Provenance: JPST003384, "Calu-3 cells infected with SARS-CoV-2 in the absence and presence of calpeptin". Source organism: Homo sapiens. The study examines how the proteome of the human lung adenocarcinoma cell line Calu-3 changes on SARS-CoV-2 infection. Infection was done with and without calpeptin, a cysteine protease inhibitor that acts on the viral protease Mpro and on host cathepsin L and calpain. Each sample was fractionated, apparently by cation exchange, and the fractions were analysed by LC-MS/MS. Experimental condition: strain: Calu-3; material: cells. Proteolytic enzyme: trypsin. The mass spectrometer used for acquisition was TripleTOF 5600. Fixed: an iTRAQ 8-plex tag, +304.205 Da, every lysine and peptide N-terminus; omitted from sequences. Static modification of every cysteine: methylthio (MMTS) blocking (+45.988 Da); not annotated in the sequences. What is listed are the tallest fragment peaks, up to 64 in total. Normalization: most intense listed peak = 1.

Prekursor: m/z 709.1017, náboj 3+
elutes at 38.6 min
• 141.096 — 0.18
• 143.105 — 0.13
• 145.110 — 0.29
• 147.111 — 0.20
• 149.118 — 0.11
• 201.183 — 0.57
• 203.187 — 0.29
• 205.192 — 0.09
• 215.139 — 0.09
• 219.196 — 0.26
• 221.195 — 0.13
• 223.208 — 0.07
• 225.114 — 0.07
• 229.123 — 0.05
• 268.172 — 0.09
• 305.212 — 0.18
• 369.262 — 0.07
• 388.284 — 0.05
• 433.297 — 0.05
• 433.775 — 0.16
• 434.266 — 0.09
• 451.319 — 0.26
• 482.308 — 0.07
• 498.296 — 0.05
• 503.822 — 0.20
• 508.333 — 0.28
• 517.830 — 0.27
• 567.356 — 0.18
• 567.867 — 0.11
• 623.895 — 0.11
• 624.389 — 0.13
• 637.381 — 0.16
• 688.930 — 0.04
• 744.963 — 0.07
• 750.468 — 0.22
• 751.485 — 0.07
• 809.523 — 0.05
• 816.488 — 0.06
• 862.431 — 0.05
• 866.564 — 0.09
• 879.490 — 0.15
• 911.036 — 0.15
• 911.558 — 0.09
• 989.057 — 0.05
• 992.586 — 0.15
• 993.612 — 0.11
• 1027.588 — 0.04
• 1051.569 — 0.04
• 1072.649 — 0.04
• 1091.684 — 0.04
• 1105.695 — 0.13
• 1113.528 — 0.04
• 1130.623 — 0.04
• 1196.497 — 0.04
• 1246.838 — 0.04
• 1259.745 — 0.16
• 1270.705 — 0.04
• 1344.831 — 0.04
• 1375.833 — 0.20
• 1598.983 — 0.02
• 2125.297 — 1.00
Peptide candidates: {"KEPAVLELEGK": "near certain, 99%"}
Theoretical neutral mass: 2124.2922 Da
Explained intensity: 44%
Cleavages seen: 10 of 10
From protein: Adenylyl cyclase-associated protein 1 (CAP1, Q01518)
Location: 317-327
Measured neutral mass: 2124.283 Da
Peak labels: {"305.212": "cleaved tag", "369.262": "b1(2+)", "433.775": "b2(2+)", "451.319": "y1", "482.308": "b3(2+)", "508.333": "y2", "517.830": "b4(2+)", "567.356": "b5(2+)", "623.895": "b6(2+)", "637.381": "y3", "744.963": "b8(2+)", "750.468": "y4", "866.564": "b2", "992.586": "y6", "1259.745": "y9", "1375.833": "b7", "2125.297": "parent"}